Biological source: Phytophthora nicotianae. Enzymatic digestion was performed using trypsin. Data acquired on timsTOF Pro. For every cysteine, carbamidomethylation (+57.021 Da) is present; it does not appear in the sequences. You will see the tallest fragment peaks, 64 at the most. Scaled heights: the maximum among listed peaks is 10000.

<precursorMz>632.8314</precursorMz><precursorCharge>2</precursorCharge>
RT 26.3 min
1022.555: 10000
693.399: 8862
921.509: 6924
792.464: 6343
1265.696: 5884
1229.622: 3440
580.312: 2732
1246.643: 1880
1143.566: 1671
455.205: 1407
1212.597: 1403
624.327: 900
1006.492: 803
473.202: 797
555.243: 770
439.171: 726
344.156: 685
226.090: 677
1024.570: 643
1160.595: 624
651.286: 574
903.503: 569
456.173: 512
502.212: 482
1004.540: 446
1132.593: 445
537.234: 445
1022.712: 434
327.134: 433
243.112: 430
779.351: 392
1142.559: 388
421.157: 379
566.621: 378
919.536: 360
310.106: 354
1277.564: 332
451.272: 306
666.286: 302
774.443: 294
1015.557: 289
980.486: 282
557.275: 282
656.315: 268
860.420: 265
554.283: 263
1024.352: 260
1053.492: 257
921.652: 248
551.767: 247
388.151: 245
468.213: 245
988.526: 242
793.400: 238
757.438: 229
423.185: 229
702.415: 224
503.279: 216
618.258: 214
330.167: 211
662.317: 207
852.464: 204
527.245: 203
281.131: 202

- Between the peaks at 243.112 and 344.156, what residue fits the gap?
  Between the peaks lies a gap of 101.044, matching threonine (T), for which the residue mass is 101.048.

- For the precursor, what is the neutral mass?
  Multiplying (m/z − 1.00728) by 2 gives a neutral mass of 1263.648 Da.

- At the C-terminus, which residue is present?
  Arginine [R].

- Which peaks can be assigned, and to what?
  451.272 -> y3 +YLR | 580.312 -> y4 +E | 693.399 -> y5 +I | 792.464 -> y6 +V | 921.509 -> y7 +E | 1022.555 -> y8 +T | 243.112 -> b2 +NQ | 344.156 -> b3 +T | 473.202 -> b4 +E | 903.503 -> y7-18 | 1004.540 -> y8-18 | 1132.593 -> y9-18 | 327.134 -> b3-17 | 456.173 -> b4-17 | 555.243 -> b5-17 | 624.327 -> precursor-17^2+ | 330.167 -> int. TEV

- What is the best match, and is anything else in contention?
  NQTEVIEYLR (confidence 99%)

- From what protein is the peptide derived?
  E3 ubiquitin-protein ligase MIB1 (AM587_10014633, A0A0W8E1M5), residues 243 to 252 (other genes whose proteins hold it: 1).